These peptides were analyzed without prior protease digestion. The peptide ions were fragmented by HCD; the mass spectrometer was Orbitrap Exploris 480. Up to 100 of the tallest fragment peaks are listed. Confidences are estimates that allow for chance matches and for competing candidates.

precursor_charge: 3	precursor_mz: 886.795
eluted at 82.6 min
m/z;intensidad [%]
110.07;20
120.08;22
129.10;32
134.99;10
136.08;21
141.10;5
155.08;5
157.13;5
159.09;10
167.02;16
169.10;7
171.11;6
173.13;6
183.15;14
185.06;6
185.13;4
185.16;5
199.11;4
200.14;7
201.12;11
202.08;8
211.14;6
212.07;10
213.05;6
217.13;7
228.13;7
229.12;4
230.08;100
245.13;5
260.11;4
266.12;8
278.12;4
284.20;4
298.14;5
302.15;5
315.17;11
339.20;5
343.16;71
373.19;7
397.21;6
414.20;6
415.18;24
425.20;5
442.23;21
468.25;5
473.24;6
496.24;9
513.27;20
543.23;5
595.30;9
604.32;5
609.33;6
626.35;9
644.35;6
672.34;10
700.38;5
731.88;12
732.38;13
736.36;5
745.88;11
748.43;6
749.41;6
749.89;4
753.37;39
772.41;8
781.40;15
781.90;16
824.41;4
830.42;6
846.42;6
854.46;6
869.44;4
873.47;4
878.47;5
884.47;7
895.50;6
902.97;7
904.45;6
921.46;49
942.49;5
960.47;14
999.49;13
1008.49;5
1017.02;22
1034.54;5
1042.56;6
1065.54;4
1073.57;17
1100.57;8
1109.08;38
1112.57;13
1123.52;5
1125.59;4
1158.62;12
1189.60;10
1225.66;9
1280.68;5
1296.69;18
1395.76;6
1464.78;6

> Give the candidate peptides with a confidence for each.
DNLVAILDINRLGQSDPAPLQHQM 99%

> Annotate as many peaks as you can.
y2 +QM: 278.12
y3 +H: 415.18
y4 +Q: 543.23
y6 +PL: 753.37
y7 +A: 824.41
y8 +P: 921.46
y10 +SD: 1123.52
y15^2: 846.42
y16^2 +I: 902.97
y17^2 +D: 960.47
y18^2 +L: 1017.02
y19^2 +I: 1073.57
y20^2 +A: 1109.08
y21^2 +V: 1158.62
b2 +DN: 230.08
b3 +L: 343.16
b4 +V: 442.23
b5 +A: 513.27
b6 +I: 626.35
b8 +LD: 854.46
y2-H2O: 260.11
y6-NH3: 736.36
y8-NH3: 904.45
y18-NH3^2: 1008.49
y20-NH3^2: 1100.57
b2-H2O: 212.07
b2-NH3: 213.05
b4-NH3: 425.20
b5-NH3: 496.24
b6-NH3: 609.33
a2: 202.08
a3: 315.17
internal PA-CO: 141.10
internal AI-CO: 157.13
internal PA: 169.10
internal VA: 171.11
internal PL-CO: 183.15
internal AI: 185.13
internal NL-CO: 200.14
internal LD-CO: 201.12
internal PL: 211.14
internal NL: 228.13
internal LD: 229.12
internal QH: 266.12
internal LVA: 284.20
internal PLQ: 339.20
internal PLQHQ: 604.32
internal PAPLQH: 644.35
immonium H: 110.07

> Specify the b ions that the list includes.
b2, b3, b4, b5, b6 and b8.